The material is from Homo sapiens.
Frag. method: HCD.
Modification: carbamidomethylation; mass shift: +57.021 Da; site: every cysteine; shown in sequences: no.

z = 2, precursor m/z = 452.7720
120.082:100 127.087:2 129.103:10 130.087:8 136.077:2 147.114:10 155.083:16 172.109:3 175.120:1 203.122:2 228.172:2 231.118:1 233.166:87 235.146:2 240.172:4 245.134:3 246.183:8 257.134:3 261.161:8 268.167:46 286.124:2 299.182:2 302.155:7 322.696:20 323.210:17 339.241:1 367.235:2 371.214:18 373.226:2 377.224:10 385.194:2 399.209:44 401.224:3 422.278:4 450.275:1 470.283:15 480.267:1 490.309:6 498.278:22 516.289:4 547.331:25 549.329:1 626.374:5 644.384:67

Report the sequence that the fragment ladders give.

Converting the precursor at m/z 452.7720 (2+) to neutral mass gives 903.529 Da.

y ions, from the C-terminus, starting at water plus a proton (19.018):
y1 147.114: +128.096 = K
y2 246.183: +99.069 = V
y3 377.224: +131.041 = M
y4 490.309: +113.085 = L/I
y5 547.331: +57.022 = G
y6 644.384: +97.053 = P
The gap from the last y ion to the whole peptide (MH+) is 260.15, which corresponds to a gap (could be F + L/I, in either order)

Partial sequence: [gap 260.15]PGLMVK. Leu and Ile weigh the same, so both are written L.

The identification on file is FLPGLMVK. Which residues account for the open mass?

FL accounts for the 260.15 gap (calc. 260.152).
Total: 903.525 Da calculated, 903.529 Da from the precursor.

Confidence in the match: near certain, 99%
Peak identities:
* 120.082 = immonium F
* 233.166 = a2
* 644.384 = y6
* 268.167 = int(LPG)
* 399.209 = int(PGLM)
* 547.331 = y5
* 498.278 = int(PGLMV)
* 322.696 = y6++
* 155.083 = int(PG)
* 147.114 = y1
* 129.103 = y1-H2O
* 377.224 = y3
* 261.161 = b2
* 246.183 = y2
* 130.087 = y1-NH3
* 302.155 = int(GLM)
* 490.309 = y4
* 245.134 = int(LM)
* 401.224 = int(GLMV)
* 127.087 = int(PG-CO)
* 203.122 = int(MV-CO)
* 228.172 = y2-H2O
* 231.118 = int(MV)